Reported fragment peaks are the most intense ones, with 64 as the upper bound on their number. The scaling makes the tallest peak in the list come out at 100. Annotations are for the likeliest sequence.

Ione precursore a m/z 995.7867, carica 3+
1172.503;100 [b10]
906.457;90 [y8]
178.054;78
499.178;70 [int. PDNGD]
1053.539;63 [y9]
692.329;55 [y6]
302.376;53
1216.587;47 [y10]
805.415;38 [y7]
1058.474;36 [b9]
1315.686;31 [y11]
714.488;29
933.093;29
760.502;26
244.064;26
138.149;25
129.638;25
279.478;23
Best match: M[Oxidation]DRPEWGAVNPDNGDVYFTLTNNTSR
Chance of being right: 90%
Runners-up: none close
Mods: oxidation on M1
Elemental formula: C127H189N37O45S
Mass error: +0.8 ppm
Intensity explained: 63%
Cleavages seen: 8 of 25
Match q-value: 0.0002
Measured neutral mass: 2984.338 Da
Residues whose order the peaks leave open: M1-V9, P11-D15, T21-R26

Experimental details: enzyme=trypsin. Which instrument? Orbitrap Fusion. Where isotope peaks gave a fragment's charge, it was converted to its singly charged m/z.